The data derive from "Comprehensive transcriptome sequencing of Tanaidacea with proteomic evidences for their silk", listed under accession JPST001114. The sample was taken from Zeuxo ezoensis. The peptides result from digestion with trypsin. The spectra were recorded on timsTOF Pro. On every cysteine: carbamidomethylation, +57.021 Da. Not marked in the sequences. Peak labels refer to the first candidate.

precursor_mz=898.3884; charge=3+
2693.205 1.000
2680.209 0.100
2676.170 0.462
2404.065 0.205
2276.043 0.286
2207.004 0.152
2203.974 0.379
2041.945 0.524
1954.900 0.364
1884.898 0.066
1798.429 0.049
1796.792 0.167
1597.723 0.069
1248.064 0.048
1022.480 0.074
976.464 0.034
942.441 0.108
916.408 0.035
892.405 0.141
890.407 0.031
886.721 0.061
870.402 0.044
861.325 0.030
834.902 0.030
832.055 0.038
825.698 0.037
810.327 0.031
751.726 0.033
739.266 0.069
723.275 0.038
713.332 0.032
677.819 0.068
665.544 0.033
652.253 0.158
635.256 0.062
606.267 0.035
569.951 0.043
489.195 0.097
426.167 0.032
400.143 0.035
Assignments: {"677.819": "y14 2+", "713.332": "y15 2+", "1597.723": "y17", "834.902": "y18 2+", "942.441": "y20 2+", "1954.900": "y21", "2041.945": "y22", "2276.043": "y24", "489.195": "b5", "652.253": "b6", "810.327": "b8", "890.407": "y19-NH3 2+", "400.143": "b4-H2O", "892.405": "p-H2O 3+", "2693.205": "p"}
Likeliest peptide: SNSEAYSASQATAASNAASSSRSTSGSR
Est. probability: 90%
Runners-up: none in contention
Mods: none; Mass error: -18.1 ppm; Cleavages seen: 9 of 27; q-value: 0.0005; Neutral mass: 2692.143 Da